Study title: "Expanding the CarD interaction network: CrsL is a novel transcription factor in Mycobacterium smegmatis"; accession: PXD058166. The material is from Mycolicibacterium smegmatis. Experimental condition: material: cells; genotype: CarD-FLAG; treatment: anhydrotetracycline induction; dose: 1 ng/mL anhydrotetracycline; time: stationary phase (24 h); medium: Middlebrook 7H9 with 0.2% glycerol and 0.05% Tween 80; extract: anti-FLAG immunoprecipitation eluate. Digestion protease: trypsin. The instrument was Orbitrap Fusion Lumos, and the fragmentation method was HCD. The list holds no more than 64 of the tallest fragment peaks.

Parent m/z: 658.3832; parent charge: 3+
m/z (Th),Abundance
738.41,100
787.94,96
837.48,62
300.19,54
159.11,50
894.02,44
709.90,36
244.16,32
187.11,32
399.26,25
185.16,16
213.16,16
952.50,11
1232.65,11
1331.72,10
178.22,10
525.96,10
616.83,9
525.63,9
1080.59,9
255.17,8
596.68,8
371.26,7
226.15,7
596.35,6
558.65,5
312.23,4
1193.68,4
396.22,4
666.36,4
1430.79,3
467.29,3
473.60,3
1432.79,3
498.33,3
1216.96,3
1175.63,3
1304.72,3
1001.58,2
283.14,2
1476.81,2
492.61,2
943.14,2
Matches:
  SVIVVGPQLKLHQC[Carbamidomethyl]GLPK, probability 99%
Formula: C89H153N25O23S
Monoisotopic mass: 1972.1292 Da
Share of listed intensity explained: 87%
Cleavages seen: 9 of 17
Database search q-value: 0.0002
Source protein: DNA-directed RNA polymerase subunit beta' (rpoC, A0QS66)
Location: 428-445
Fragment ions: [(738.41, "y13²⁺"), (787.94, "y14²⁺"), (837.48, "y15²⁺"), (300.19, "b3"), (159.11, "a2"), (894.02, "y16²⁺"), (709.90, "y12²⁺"), (244.16, "y2"), (187.11, "b2"), (399.26, "b4"), (185.16, "int(VI-CO)"), (213.16, "int(VI)"), (952.50, "y8"), (1080.59, "y9"), (596.68, "y16³⁺ M+1"), (371.26, "a4"), (226.15, "y2-H2O"), (596.35, "y16³⁺"), (558.65, "y15³⁺"), (312.23, "int(VIV)"), (1193.68, "y10"), (396.22, "int(GPQL)"), (467.29, "int(PQLK)"), (498.33, "b5"), (1304.72, "y11-NH3"), (283.14, "int(GPQ)")]